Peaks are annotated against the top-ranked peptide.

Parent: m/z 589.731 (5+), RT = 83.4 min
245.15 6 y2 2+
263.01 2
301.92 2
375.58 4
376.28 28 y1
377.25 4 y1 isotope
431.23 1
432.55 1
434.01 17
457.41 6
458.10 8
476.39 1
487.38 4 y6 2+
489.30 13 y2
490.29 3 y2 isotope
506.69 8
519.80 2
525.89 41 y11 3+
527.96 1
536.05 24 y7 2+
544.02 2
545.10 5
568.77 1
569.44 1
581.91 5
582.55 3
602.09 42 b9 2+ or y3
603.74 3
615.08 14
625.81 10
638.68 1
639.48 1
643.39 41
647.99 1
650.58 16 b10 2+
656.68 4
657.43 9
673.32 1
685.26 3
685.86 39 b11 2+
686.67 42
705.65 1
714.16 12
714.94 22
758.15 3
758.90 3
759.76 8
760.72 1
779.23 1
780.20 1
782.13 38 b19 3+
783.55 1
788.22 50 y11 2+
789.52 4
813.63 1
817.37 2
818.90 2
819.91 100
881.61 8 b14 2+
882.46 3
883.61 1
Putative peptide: (+229.16)-GSRPLLSFDPAFDELPHYALLK(+229.16) (99%)
Chemical formula: C133[13C]8H216N30[15N]2O36; Intensity explained: 46%; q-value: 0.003; Protein: Ribosome biogenesis protein BRX1 homolog (BRIX1, Q8TDN6); Location: 161-182; Residues whose order the peaks leave open: G1-P10, F12-E14, H17-A19

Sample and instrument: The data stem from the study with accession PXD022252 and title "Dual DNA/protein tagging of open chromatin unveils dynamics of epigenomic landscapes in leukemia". Sample species: Homo sapiens. Conditions of this sample: material: nuclear lysate; extract: streptavidin enrichment of biotin-tagged chromatin proteins. For digestion, trypsin was used. The measurements used LTQ Orbitrap as the mass spectrometer and CID for fragmentation. Fragment tolerance: 0.5 m/z.